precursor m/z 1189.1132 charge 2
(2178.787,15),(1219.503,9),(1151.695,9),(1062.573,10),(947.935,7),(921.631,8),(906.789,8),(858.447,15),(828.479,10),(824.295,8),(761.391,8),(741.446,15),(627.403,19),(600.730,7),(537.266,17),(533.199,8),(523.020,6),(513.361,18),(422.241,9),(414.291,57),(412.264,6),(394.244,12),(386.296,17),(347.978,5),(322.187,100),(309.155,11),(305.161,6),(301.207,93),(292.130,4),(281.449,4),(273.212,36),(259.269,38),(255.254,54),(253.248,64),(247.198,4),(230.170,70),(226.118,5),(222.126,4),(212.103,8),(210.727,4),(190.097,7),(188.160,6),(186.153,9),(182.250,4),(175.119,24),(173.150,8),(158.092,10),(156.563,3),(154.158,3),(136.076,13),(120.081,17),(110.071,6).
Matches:
1) [TMT6plex]-AIVNNSYAYFFPPNIDFR | secure
Chemical formula: C111[13C]4H162N25[15N]O29; Theoretical neutral mass: 2376.2106 Da; Mass error: +0.5 ppm; Share of listed intensity explained: 64%; Backbone bonds with an ion: 11 of 17; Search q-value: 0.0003; Protein's organism: Pisum sativum; Residues whose order the peaks leave open: Y7-A8, Y9-F11, P13-D16
Labelled peaks: imm(F) at 120.081, imm(Y) at 136.076, y(1)-NH3 at 158.092, y(1) at 175.119, PN internal at 212.103, tag ion at 230.170, a(1) at 273.212, b(1) at 301.207, y(2)-NH3 at 305.161, PPN internal at 309.155, y(2) at 322.187, a(2) at 386.296, b(2) at 414.291, PPNI internal at 422.241, b(3) at 513.361, PPNID internal at 537.266, b(4) at 627.403, b(5) at 741.446, y(6) at 761.391, b(6) at 828.479, y(7) at 858.447, b(8) at 1062.573

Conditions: The sample analysed here came from Lathyrus oleraceus subsp. oleraceus. Experimental condition: material: seed protein isolate. Digest: trypsin. Mass spectrometer: Q Exactive.